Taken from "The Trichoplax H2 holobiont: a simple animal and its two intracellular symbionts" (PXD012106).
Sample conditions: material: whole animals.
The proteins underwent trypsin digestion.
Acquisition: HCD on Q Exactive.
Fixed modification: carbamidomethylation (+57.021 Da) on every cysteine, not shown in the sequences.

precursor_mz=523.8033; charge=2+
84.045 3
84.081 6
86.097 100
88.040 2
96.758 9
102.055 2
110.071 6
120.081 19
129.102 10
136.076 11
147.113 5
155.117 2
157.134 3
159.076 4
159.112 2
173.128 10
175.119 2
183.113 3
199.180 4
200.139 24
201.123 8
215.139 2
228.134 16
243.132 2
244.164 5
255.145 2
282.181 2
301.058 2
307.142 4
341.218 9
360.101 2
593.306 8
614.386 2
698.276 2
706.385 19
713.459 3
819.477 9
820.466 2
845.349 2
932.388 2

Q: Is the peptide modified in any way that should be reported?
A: No reportable modification.

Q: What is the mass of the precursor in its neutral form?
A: By the relation M = (m/z − 1.00728) × 2, M is 1045.592 Da.

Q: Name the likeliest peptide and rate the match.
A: {"NLILSAYPR": 0.99}

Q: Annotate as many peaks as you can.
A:
86.097: Imm-L/I
136.076: Imm-Y
159.076: internal SA
173.128: internal LS-CO
175.119: y1
183.113: internal LS-H2O
200.139: a2
201.123: internal LS
228.134: b2
255.145: y2-NH3
341.218: b3
593.306: y5
706.385: y6
819.477: y7